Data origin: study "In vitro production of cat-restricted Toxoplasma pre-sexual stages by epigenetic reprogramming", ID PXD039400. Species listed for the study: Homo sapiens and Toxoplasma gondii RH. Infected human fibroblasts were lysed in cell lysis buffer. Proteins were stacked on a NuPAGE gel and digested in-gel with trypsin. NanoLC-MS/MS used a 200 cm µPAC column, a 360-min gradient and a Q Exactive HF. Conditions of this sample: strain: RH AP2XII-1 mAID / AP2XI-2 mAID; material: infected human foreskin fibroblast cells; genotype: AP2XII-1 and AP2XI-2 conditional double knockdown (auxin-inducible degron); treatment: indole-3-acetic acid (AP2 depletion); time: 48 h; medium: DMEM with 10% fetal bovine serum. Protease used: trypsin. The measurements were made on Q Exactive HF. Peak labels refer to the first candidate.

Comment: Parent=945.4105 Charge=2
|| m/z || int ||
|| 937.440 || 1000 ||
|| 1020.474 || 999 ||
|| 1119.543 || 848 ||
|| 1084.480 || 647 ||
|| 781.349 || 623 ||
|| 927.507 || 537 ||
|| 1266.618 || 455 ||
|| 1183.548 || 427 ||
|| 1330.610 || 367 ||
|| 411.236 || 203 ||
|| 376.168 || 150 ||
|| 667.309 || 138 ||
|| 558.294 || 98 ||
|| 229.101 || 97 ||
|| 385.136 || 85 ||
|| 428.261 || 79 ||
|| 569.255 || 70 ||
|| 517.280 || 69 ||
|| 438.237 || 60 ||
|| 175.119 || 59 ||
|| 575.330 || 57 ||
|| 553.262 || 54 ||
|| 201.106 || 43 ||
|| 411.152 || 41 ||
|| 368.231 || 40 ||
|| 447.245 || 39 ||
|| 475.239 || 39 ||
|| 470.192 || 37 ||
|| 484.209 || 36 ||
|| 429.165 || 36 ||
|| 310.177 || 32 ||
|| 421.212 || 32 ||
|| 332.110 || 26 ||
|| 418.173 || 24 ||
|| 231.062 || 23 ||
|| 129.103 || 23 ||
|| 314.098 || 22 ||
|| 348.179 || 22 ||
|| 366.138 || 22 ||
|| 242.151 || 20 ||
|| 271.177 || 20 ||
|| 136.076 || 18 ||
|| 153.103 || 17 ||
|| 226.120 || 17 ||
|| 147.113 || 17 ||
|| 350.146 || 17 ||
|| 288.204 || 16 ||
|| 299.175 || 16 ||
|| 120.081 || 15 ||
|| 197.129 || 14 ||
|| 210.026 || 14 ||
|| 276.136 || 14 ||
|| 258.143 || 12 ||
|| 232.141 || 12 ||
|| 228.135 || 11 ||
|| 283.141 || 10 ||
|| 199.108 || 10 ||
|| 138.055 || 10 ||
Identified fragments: 120.081: imm F; 129.103: y1-H2O; 136.076: imm Y; 147.113: y1; 199.108: TP internal; 201.106: PM-CO internal; 229.101: PM internal; 231.062: b2; 310.177: y2; 314.098: b3-H2O; 332.110: b3; 376.168: PMF internal; 411.152: b4-H2O; 421.212: y3-NH3; 429.165: b4; 438.237: y3; 475.239: PMFV internal; 553.262: y4; 667.309: y5; 781.349: y6; 937.440: y8; 1020.474: y9-CH4SO; 1084.480: y9; 1119.543: y10-CH4SO; 1183.548: y10; 1266.618: y11-CH4SO; 1330.610: y11
Assignment: DDTPMFVM[Oxidation]GVNNDQYK (99%)
Elemental formula: C80H120N20O29S2
Intensity explained: 79%
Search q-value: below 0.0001
Order not fixed by the main ion series: G9-V10